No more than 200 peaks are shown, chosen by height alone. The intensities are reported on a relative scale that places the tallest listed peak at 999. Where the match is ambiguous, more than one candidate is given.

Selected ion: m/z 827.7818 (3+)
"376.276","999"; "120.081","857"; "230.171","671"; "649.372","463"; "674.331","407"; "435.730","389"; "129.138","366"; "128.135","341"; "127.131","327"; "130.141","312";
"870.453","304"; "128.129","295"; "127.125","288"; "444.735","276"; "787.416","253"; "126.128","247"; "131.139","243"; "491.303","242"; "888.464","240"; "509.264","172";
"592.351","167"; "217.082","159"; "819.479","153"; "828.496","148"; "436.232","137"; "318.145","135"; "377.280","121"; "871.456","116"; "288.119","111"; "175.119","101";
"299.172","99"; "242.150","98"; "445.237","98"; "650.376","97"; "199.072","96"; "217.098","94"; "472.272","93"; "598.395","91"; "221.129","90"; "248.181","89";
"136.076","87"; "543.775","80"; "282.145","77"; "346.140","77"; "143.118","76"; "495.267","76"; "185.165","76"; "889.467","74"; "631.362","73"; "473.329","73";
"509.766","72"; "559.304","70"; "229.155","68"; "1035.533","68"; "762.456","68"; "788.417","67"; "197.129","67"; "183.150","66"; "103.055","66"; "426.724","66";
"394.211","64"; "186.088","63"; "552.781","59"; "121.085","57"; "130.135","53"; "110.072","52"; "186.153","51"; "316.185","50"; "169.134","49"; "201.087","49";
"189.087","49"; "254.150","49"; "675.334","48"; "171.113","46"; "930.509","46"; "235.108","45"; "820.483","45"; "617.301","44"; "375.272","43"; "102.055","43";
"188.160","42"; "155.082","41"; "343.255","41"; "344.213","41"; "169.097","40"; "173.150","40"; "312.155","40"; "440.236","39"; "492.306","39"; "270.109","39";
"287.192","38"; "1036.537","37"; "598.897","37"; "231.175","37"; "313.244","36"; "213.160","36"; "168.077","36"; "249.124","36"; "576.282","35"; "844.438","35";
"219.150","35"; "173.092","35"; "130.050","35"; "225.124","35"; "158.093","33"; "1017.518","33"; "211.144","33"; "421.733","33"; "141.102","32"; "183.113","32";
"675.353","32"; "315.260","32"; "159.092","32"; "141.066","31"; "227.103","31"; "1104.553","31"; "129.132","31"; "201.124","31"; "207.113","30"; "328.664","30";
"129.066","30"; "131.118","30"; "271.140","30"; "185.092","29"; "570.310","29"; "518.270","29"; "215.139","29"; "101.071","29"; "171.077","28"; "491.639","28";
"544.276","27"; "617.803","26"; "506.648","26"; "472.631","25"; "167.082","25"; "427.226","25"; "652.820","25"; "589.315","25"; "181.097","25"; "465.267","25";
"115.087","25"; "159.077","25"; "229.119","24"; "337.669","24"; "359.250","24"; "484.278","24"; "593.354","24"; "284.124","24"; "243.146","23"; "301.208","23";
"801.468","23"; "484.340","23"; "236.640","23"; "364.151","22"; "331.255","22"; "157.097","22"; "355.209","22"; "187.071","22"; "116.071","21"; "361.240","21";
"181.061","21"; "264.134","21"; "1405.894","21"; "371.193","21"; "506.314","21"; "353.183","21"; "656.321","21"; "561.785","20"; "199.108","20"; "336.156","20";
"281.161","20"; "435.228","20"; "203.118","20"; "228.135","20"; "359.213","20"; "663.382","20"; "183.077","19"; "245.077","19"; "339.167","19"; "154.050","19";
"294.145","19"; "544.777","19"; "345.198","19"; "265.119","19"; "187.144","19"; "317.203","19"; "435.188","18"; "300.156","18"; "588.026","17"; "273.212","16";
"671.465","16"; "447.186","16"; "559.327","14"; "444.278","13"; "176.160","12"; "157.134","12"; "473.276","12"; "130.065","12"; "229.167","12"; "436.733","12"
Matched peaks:
376.276	y1
491.303	y2
592.351	y3
649.372	y4
762.456	y5
819.479	y6
287.192	b1
344.213	b2
472.272	b3
559.304	b4
674.331	b5
787.416	b6
888.464	b7
1035.533	b8
359.250	y1-NH3
631.362	y4-H2O
316.185	y4-H2O^2+
801.468	y6-H2O
930.509	y7-NH3
465.267	y7-H2O^2+
656.321	b5-H2O
870.453	b7-H2O
1017.518	b8-H2O
1104.553	b9-H2O
444.278	a3
141.066	int(GT-H2O)
143.118	int(AV-CO)
158.093	int(GQ-CO)
159.077	int(GT)
171.113	int(AV)
173.092	int(EA-CO)
183.077	int(EA-H2O)
185.165	int(VL-CO)
186.088	int(GQ)
187.144	int(LT-CO)
189.087	int(SE-CO)
197.129	int(LT-H2O)
199.072	int(SE-H2O)
201.087	int(EA)
201.124	int(DL-CO)
207.113	int(FS-CO)
213.160	int(VL)
215.139	int(LT)
217.082	int(SE)
217.098	int(FS-H2O)
221.129	int(TF-CO)
228.135	int(GLG)
229.119	int(DL)
235.108	int(FS)
242.150	int(LQ)
249.124	int(TF)
270.109	int(SEA-H2O)
282.145	int(EAV-H2O)
288.119	int(SEA)
299.172	int(LQG)
300.156	int(EAV)
318.145	int(TFS-H2O)
336.156	int(TFS)
346.140	int(FSE-H2O)
364.151	int(FSE)
435.188	int(FSEA)
101.071	Q immonium
102.055	E immonium
120.081	F immonium
230.171	cleaved tag
126.128	reporter
127.125	reporter
127.131	reporter
128.129	reporter
128.135	reporter
129.132	reporter
129.138	reporter
130.135	reporter
130.141	reporter
131.139	reporter
121.085	F immonium 13C
231.175	cleaved tag 13C
377.280	y1 13C
473.276	b3 13C
492.306	y2 13C
593.354	y3 13C
650.376	y4 13C
675.334	b5 13C
788.417	b6 13C
820.483	y6 13C
871.456	b7-H2O 13C
889.467	b7 13C
1036.537	b8 13C
What it could be: {"[TMT6plex]-GGQSDLTFSEAVLQGLGTDK[TMT6plex]": "99%"}
Modifications: a TMT 6/10/11-plex tag on the N-terminus and a TMT 6/10/11-plex tag on K20
Elemental formula: C102[13C]8H179N25[15N]2O37
Error: +2.9 ppm
Matched intensity: 69%
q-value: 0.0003

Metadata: Organism: Emiliania huxleyi. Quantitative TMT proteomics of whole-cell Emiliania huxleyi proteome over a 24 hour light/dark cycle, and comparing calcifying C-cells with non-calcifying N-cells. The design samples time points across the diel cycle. Protease for the digest: trypsin. Peptides were fragmented with HCD and the spectra were recorded on Q Exactive HF.